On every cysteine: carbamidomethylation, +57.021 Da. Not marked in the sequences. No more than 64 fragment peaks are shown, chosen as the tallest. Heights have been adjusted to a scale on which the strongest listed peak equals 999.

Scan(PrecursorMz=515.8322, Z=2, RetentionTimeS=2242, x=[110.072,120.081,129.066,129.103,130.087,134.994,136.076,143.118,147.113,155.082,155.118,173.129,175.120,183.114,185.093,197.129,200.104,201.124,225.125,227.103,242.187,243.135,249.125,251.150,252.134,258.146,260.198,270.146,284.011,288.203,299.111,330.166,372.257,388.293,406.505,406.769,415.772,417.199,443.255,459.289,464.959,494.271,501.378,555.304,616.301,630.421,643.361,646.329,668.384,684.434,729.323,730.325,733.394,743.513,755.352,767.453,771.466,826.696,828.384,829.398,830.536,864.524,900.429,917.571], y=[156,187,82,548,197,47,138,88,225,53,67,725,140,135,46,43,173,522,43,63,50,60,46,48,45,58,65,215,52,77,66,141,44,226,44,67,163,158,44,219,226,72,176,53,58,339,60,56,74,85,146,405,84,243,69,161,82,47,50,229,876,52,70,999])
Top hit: ISSLEIKLK
Probability correct: 0.99
Elemental formula: C47H87N11O14
Precursor error: +6.3 ppm
Protein match: Coiled-coil domain-containing protein 91 (CCDC91, Q7Z6B0)
Precursor neutral mass: 1029.650 Da
Residues whose order the peaks leave open: none
Fragment assignments:
m/z 129.103: y_1-H2O+
m/z 130.087: y_1-NH3+
m/z 147.113: y_1+
m/z 173.129: a_2+
m/z 183.114: b_2-H2O+
m/z 201.124: b_2+
m/z 225.125: internal LE-H2O
m/z 242.187: y_2-H2O+
m/z 243.135: internal LE
m/z 260.198: y_2+
m/z 270.146: b_3-H2O+
m/z 330.166: internal SLE
m/z 372.257: y_6++
m/z 388.293: y_3+
m/z 406.769: y_7-H2O++
m/z 415.772: y_7++
m/z 417.199: internal SSLE
m/z 443.255: internal SLEI
m/z 459.289: y_8++
m/z 501.378: y_4+
m/z 630.421: y_5+
m/z 771.466: b_7+
m/z 830.536: y_7+
m/z 917.571: y_8+

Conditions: The biological source of the sample is Homo sapiens. For digestion, trypsin was used. How were the ions fragmented? By HCD.